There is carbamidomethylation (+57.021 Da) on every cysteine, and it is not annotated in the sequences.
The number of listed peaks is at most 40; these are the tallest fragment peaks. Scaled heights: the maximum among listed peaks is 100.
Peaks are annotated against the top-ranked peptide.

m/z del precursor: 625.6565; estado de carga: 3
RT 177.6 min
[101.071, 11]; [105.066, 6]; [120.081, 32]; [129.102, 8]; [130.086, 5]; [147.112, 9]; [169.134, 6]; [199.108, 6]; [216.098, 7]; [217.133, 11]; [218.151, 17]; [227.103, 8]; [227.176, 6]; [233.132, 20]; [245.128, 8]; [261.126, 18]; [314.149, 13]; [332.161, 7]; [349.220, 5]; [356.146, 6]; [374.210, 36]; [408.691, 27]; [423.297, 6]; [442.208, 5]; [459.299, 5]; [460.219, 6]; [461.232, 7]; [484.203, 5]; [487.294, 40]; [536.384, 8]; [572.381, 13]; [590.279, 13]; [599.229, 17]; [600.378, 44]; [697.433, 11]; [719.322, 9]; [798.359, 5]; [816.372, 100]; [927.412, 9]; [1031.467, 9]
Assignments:
- y(1), 147.112
- y(2), 218.151
- y(4), 461.232
- y(5), 590.279
- y(6), 719.322
- y(7), 816.372
- y(7) 2+, 408.691
- y(9), 1031.467
- b(2), 261.126
- b(3), 374.210
- b(4), 487.294
- b(5), 600.378
- b(6), 697.433
- y(1)-H2O, 129.102
- y(1)-NH3, 130.086
- y(7)-H2O, 798.359
- y(8)-NH3, 927.412
- b(4)-CH4SO, 423.297
- b(5)-CH4SO, 536.384
- a(2), 233.132
- a(4), 459.299
- a(5), 572.381
- internal PE-CO, 199.108
- internal SQ, 216.098
- internal PF-CO, 217.133
- internal PE, 227.103
- internal IL, 227.176
- internal PF, 245.128
- internal PFS-H2O, 314.149
- internal PFS, 332.161
- internal PEE, 356.146
- internal PFSQ, 460.219
- internal QPEE, 484.203
- internal PEEQD, 599.229
- immonium Q, 101.071
- immonium F, 120.081
Candidates:
#1 M[+15.9949]ILLLPFSQPEEQDAK 99%
Mods: oxidation on M1; Formula: C84H135N19O27S; Theoretical neutral mass: 1873.9496 Da; Matched intensity: 96%; Bond coverage: 12 of 15; Source protein: Glutathione S-transferase A2 (GSTA2, P09210); Protein positions: 105-120; Organism: Homo sapiens; Observed mass: 1873.948 Da; Residues whose order the peaks leave open: M1-I2, S8-Q9, Q13-D14

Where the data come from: The sample derives from Homo sapiens. Sample details: method: Q Exactive, LC-MS/MS. The data were collected using HCD fragmentation.